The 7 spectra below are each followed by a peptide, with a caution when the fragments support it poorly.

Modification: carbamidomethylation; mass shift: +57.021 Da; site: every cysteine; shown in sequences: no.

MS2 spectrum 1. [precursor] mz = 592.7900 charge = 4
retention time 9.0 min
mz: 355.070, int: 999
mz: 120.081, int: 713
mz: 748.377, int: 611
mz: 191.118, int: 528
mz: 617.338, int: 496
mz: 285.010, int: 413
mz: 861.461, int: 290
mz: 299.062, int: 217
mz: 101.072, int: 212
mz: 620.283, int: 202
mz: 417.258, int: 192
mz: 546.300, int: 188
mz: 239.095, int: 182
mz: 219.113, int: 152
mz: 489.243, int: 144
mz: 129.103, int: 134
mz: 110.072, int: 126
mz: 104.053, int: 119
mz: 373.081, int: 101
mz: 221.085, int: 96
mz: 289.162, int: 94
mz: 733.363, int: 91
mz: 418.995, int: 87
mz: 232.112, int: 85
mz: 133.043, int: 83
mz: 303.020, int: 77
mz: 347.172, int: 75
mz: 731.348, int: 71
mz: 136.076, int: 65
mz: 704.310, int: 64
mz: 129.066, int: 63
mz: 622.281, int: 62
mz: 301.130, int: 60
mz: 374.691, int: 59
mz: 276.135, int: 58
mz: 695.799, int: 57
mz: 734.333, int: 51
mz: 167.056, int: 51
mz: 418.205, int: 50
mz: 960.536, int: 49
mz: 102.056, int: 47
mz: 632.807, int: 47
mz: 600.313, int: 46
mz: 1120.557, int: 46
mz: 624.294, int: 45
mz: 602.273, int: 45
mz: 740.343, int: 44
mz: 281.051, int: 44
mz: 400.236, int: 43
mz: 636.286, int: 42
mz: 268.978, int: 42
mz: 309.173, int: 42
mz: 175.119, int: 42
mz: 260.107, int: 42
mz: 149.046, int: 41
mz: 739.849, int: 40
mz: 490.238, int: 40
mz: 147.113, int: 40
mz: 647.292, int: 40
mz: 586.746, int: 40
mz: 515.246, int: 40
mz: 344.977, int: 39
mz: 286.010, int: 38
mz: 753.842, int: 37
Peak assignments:
y1 +K 147.113
y3 +NR 417.258
y4 +E 546.300
y5 +A 617.338
y5^2 309.173
y6 +M 748.377
y6^2 374.691
y7 +I 861.461
y8 +V 960.536
y9 +C 1120.557
b2 +AF 219.113
b3 +Q 347.172
b5 +YH 647.292
b6 +S 734.333
b10^2 624.294
b11^2 +C 704.310
b12^2 +V 753.842
y1-H2O 129.103
y5-NH3 600.313
y6-NH3 731.348
b11-NH3^2 695.799
a2 191.118
int. CV-CO 232.112
int. CV 260.107
int. FQ 276.135
int. YH 301.130
immonium Q 101.072
immonium E 102.056
immonium M 104.053
immonium H 110.072
immonium F 120.081
immonium C(cam) 133.043
immonium Y 136.076
Call: AFQYHSKEQQCVIMAENRK via the M+1 peak
How sure: probable
Explained intensity: 58%

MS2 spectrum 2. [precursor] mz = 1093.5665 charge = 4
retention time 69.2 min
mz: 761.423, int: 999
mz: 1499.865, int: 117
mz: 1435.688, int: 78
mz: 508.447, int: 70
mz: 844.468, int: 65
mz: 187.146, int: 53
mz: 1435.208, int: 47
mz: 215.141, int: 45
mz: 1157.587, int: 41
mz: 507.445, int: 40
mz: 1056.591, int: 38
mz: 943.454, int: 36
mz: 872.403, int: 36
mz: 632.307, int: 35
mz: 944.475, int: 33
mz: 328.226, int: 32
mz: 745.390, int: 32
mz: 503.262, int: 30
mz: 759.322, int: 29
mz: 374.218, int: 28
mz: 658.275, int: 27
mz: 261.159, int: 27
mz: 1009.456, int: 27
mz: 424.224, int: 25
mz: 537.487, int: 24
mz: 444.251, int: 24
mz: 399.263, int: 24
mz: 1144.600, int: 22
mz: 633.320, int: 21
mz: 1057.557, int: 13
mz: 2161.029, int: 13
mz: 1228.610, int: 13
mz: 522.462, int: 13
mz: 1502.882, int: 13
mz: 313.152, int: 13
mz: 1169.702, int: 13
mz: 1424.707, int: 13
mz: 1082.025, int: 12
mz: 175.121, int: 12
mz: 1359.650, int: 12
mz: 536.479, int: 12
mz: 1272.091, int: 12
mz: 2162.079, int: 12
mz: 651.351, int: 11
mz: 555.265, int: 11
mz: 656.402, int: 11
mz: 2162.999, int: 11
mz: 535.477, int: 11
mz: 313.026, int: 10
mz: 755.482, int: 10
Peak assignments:
y2 +NK 261.159
y8-NH3 943.454
Call: (+42.01)-MSFETQKTNLATENQYLRVSLEKEEKALSSLQEELNK
How sure: uncertain

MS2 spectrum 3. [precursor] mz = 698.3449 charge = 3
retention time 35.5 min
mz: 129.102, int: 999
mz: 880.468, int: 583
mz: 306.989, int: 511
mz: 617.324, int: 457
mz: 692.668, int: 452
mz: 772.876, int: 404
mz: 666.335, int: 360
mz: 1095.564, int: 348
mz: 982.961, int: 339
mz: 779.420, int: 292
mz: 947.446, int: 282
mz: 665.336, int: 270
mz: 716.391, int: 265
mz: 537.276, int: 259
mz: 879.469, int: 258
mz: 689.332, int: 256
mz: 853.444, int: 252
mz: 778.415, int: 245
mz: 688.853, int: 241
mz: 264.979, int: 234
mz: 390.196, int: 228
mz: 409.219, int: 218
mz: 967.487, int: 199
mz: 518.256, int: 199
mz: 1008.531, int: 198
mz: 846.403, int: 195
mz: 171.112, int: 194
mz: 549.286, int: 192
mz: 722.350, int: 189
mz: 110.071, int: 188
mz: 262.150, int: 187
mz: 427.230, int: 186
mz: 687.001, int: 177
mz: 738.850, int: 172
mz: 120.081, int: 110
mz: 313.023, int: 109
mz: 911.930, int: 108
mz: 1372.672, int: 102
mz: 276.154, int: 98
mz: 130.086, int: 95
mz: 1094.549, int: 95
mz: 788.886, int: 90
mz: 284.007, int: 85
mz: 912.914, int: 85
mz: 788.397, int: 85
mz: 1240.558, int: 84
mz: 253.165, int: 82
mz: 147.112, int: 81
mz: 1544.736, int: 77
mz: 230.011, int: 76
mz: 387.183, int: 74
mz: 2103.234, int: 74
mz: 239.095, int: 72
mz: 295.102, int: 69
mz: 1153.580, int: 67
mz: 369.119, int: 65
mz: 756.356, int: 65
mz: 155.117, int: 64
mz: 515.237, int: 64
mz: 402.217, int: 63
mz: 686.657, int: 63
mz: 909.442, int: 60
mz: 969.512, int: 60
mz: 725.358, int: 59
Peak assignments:
y1 +K 147.112
y2 +E 276.154
y3 +N 390.196
y4 +Q 518.256
y5 +V 617.324
y6 +V 716.391
y7 +H 853.444
y7^2 427.230
y8 +N 967.487
y12 1372.672
y13^2 +A 722.350
y14 +T 1544.736
y14^2 772.876
y15^2 +F 846.403
y16^2 +M 911.930
y17^2 +A 947.446
y18^2 +A 982.961
b4 402.217
b5 +F 549.286
b12 1240.558
b13^2 +H 689.332
b14^2 +V 738.850
b15^2 +V 788.397
b17^2 +QN 909.442
y1-H2O 129.102
y1-NH3 130.086
b3-H2O 253.165
precursor-NH3^3 692.668
immonium H 110.071
immonium F 120.081
Call: KAAMFTAGSNFNHVVQNEK
How sure: secure
Error: -1.5 ppm; Explained intensity: 52%; From protein: Protein-S-isoprenylcysteine O-methyltransferase (ICMT, O60725)

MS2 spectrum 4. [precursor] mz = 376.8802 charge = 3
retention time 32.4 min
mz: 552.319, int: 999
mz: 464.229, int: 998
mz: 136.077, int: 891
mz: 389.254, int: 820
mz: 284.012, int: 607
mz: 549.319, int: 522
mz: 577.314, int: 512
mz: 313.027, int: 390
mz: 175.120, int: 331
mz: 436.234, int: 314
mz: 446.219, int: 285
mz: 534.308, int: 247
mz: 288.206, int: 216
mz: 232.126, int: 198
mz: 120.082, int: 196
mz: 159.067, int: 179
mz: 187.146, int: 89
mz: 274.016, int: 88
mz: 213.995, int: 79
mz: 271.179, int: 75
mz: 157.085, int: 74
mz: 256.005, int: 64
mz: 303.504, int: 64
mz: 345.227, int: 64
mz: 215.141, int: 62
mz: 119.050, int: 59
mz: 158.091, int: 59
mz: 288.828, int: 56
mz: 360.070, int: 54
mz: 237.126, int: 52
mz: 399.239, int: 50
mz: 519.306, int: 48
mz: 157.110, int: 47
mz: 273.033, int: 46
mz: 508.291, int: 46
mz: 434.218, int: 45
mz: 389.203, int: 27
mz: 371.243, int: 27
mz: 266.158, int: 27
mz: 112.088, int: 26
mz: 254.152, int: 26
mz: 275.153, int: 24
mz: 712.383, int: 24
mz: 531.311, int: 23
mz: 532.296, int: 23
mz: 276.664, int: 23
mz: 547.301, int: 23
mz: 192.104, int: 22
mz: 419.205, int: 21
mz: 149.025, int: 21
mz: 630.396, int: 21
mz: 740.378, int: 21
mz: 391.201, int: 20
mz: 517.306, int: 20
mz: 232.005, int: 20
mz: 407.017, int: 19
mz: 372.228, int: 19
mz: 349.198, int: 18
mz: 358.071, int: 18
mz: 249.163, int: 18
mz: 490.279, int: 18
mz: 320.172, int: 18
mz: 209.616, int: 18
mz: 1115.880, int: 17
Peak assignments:
y1 +R 175.120
y2 +L 288.206
y3 +T 389.254
y4 +Y 552.319
y4^2 276.664
b2 +RY 320.172
b4 +GS 464.229
b5 +I 577.314
b6 +Y 740.378
y1-H2O 157.110
y1-NH3 158.091
y2-NH3 271.179
y3-H2O 371.243
y3-NH3 372.228
y4-H2O 534.308
b4-H2O 446.219
a3 349.198
a4 436.234
a5 549.319
a6 712.383
int. TL-CO 187.146
int. TL 215.141
immonium R-NH3 112.088
immonium Y 136.077
Call: RYGSIYTLR
How sure: secure
Error: +8.9 ppm; Explained intensity: 70%; From protein: Kelch domain-containing protein 9 (KLHDC9, Q8NEP7)

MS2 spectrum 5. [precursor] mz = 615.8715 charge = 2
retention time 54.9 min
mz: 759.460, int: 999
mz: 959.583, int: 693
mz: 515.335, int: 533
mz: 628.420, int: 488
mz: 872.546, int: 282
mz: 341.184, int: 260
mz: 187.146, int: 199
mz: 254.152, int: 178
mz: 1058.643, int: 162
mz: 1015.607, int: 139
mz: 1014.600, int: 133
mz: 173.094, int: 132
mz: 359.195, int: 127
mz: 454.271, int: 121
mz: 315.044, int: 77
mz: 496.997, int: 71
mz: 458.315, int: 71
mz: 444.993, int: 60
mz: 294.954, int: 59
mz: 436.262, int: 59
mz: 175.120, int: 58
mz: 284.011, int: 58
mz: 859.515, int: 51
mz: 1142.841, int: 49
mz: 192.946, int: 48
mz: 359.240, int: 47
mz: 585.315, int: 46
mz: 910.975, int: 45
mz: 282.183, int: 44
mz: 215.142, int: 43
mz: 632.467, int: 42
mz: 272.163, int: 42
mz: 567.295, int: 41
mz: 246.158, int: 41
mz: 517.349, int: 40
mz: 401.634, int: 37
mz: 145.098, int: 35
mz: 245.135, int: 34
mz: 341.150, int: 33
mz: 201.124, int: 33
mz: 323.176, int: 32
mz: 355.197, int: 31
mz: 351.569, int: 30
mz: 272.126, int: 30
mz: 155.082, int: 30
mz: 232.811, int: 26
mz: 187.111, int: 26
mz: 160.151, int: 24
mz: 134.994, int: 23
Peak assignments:
y1 +R 175.120
y2 +A 246.158
y3 +L 359.240
y4 +V 458.315
y5 +G 515.335
y6 +I 628.420
y7 +M 759.460
y8 +I 872.546
y9 +S 959.583
y10 +V 1058.643
b2 +AT 173.094
b3 +V 272.163
b4 +S 359.195
b2-H2O 155.082
b3-H2O 254.152
b4-H2O 341.184
b5-H2O 454.271
b6-H2O 585.315
a2 145.098
int. VS 187.111
int. TV 201.124
int. IM 245.135
Call: ATVSIMIGVLAR
How sure: secure
Error: +9.6 ppm; Explained intensity: 74%; From protein: Cell adhesion molecule CEACAM8 (CEACAM8, P31997)

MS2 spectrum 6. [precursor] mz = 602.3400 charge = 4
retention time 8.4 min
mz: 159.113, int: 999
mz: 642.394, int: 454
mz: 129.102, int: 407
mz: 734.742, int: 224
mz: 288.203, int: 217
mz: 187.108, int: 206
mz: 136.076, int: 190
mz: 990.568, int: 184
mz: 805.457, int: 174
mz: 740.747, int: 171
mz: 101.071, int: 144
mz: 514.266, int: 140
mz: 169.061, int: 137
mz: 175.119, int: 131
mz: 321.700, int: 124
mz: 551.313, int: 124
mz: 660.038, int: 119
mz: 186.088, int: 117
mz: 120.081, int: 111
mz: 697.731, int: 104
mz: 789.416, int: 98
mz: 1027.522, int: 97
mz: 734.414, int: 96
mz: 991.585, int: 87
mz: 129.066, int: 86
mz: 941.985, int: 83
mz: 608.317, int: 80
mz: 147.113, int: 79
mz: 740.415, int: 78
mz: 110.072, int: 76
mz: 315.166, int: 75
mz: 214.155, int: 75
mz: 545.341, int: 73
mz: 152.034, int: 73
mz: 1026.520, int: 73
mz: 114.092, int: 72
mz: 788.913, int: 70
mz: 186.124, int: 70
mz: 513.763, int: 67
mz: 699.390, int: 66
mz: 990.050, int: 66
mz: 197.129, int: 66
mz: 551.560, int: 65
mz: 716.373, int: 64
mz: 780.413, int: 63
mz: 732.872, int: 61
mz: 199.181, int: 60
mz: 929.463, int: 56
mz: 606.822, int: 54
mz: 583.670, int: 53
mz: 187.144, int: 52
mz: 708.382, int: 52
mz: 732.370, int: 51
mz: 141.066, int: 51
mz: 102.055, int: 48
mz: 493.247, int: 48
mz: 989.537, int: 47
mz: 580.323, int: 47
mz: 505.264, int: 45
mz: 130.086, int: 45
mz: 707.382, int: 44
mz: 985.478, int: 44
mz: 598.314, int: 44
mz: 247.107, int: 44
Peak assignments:
y1 +R 175.119
y2 +L 288.203
y4 +KE 545.341
y5 +P 642.394
y5^2 321.700
y6 +Y 805.457
y8 +GK 990.568
y16^3 660.038
y17^3 +L 697.731
y18^3 +Q 740.415
b2 +SV 187.108
b3 +Q 315.166
b12^2 708.382
a2 159.113
int. GK 186.124
immonium Q 101.071
immonium E 102.055
immonium Y 136.076
y18^3 M+1 740.747
Call: SVQLTEKRMDKVGKYPKELR via the M+1 peak
How sure: probable
Explained intensity: 49%; From protein: Complement C3 (C3, P01024)

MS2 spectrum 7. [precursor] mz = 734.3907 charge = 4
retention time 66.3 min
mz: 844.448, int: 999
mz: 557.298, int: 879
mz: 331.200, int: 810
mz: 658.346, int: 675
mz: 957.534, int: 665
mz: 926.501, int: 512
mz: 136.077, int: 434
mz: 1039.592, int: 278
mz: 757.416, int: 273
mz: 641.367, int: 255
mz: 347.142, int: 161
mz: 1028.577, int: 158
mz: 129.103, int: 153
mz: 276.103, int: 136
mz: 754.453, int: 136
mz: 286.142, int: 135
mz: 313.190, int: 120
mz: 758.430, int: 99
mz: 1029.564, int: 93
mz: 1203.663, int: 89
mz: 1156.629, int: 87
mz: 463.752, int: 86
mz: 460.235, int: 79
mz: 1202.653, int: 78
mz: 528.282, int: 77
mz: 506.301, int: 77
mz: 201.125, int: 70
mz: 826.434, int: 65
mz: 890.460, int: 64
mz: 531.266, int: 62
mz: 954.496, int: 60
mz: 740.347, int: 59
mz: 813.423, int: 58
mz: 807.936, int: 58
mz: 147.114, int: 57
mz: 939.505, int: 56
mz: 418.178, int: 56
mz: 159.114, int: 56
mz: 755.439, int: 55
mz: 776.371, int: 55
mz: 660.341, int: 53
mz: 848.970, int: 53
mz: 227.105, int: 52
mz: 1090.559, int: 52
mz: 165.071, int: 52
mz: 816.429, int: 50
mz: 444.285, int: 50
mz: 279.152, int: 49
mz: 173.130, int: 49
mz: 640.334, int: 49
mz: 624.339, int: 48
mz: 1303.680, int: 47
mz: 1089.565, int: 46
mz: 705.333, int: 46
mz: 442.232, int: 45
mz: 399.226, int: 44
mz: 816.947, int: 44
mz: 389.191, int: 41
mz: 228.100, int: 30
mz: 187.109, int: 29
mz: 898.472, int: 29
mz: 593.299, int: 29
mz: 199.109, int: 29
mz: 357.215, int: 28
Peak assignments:
y1 +K 147.114
y3 +PS 331.200
y5 +PE 557.298
y5^2 279.152
y6 +T 658.346
y7 +V 757.416
y8 +S 844.448
y9 +L 957.534
y10 +A 1028.577
y11 +Q 1156.629
b3 +IKD 357.215
b5 +NG 528.282
b6 +I 641.367
b7 +I 754.453
b9 +GD 926.501
b9^2 463.752
b10 +I 1039.592
b11 +Y 1202.653
b21^2 1089.565
y1-H2O 129.103
y3-H2O 313.190
y4-H2O 442.232
y6-H2O 640.334
y8-H2O 826.434
b6-NH3 624.339
b16-NH3^2 807.936
int. SV-CO 159.114
int. LS-CO 173.130
int. SV 187.109
int. TP 199.109
int. LS 201.125
int. PE 227.105
int. M(+15.99)Q 276.103
int. IGD 286.142
int. AM(+15.99)Q 347.142
int. GLAM(+15.99) 389.191
int. IIGD 399.226
int. AM(+15.99)QA 418.178
immonium Y 136.077
b11 M+1 1203.663
Call: IKDNGIIGDIYSTGLAM(+15.99)QALSVTPEPSK
How sure: secure
Error: +9.6 ppm; Explained intensity: 86%; From protein: Cobalamin binding intrinsic factor (CBLIF, P27352)

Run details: Organism(s): Homo sapiens. Proteolysis: trypsin. The peptide ions were fragmented by HCD.